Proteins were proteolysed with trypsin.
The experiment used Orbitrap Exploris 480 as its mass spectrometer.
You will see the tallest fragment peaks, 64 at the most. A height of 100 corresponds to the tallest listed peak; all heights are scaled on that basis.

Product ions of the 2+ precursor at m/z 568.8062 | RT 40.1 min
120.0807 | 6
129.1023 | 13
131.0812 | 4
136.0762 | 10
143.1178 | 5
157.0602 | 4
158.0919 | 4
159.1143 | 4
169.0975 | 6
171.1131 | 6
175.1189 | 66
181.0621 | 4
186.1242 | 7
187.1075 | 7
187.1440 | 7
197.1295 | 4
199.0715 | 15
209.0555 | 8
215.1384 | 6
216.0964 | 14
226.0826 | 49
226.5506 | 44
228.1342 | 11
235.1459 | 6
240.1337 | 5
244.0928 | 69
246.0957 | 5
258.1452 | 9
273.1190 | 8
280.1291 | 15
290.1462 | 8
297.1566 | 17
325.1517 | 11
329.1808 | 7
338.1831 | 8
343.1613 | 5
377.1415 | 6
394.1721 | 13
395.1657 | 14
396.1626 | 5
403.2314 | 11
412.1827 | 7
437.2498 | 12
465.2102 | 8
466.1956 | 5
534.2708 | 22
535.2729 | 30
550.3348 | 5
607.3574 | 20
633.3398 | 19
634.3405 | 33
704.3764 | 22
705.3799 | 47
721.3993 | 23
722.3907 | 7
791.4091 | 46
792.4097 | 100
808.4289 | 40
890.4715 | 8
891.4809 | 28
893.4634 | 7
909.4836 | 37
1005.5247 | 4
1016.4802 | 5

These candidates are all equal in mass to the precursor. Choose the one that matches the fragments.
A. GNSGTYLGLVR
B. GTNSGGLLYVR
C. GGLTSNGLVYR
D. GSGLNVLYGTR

The answer is C, GGLTSNGLVYR.

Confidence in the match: 99%
Peak annotations: y(1) at 175.1189, y(2) at 338.1831, y(3) at 437.2498, y(4) at 550.3348, y(5) at 607.3574, y(6) at 721.3993, y(7) at 808.4289, y(8) at 909.4836, b(3) at 228.1342, b(4) at 329.1808, y(1)-NH3 at 158.0919, y(6)-NH3 at 704.3764, y(7)-NH3 at 791.4091, y(9)-NH3 at 1005.5247, Y immonium at 136.0762
Apparently also in the isolation window: ENVSAVMIDR, charge 2, m/z 567.28; its peaks: b(2) at 244.0928, y(2) at 290.1462, b(3) at 343.1613, y(3) at 403.2314, y(4) at 534.2708, y(5) at 633.3398, y(8) at 890.4715